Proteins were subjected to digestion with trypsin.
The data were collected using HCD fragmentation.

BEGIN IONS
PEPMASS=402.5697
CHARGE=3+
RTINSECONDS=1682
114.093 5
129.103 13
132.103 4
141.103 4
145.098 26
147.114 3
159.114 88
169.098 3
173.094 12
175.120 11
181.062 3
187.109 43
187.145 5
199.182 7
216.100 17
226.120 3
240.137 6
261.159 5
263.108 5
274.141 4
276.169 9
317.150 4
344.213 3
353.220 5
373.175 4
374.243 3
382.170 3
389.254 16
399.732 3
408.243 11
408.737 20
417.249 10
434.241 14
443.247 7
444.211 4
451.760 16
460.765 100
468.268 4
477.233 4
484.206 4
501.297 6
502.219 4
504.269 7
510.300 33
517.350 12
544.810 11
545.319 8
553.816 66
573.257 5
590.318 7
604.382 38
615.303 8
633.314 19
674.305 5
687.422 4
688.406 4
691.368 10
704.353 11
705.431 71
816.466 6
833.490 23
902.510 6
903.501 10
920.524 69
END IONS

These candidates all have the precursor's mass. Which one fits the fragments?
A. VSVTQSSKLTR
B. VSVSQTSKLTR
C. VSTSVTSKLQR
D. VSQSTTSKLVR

VSVSQTSKLTR, choice B.

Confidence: 99%
Peak assignments: a2+ = 159.114, b2-H2O+ = 169.098, y1+ = 175.120, b2+ = 187.109, int SQ = 216.100, int SVS = 274.141, y2+ = 276.169, int SQT = 317.150, y6-H2O++ = 344.213, y6++ = 353.220, y3+ = 389.254, y7-H2O++ = 408.243, y7-NH3++ = 408.737, y7++ = 417.249, y8-H2O++ = 451.760, y8++ = 460.765, y9-H2O++ = 501.297, y9++ = 510.300, y4+ = 517.350, y10-H2O++ = 544.810, y10++ = 553.816, y5+ = 604.382, y6-H2O+ = 687.422, y6-NH3+ = 688.406, y6+ = 705.431, y7-NH3+ = 816.466, y7+ = 833.490, y8-H2O+ = 902.510, y8-NH3+ = 903.501, y8+ = 920.524